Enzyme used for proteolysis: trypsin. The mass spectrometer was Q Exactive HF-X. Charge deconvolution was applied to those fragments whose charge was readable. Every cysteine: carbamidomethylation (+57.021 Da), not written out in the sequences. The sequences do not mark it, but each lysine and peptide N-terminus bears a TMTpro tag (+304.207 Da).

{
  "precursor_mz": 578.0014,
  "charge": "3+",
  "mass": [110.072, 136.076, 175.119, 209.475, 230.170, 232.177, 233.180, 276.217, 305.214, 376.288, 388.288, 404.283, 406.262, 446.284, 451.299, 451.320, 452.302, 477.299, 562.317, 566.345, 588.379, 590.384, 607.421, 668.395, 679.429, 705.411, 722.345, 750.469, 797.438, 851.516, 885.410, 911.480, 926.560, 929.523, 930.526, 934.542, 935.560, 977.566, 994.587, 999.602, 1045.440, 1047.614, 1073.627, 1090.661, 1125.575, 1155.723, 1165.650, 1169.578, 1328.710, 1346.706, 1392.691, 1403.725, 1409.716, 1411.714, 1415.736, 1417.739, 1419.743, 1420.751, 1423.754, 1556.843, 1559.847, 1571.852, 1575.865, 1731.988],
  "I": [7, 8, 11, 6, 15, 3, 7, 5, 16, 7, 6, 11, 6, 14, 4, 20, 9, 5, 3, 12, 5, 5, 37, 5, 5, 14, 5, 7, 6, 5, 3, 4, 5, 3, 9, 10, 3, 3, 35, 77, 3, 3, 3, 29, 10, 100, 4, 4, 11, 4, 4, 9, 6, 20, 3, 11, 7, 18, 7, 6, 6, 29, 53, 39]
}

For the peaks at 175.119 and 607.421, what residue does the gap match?
For a gap of 432.302, the match is lysine (K) with a TMTpro tag, with residue mass 432.302.

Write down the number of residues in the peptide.
A total of 9 residues.

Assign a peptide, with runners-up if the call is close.
VYTENVDKR
Confidence: very strong, 99%

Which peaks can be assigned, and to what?
- 136.08: imm(Y)
- 175.12: y1
- 305.21: cleaved tag
- 376.29: a1
- 404.28: b1
- 607.42: y2
- 668.40: b3
- 797.44: b4
- 911.48: b5
- 935.56: y5
- 1125.58: b7
- 1165.65: y7
- 1328.71: y8
- 1731.99: precursor

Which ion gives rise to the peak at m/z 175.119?
The peak at m/z 175.119 comes from y1, that is, the last residue (R), charge 1+.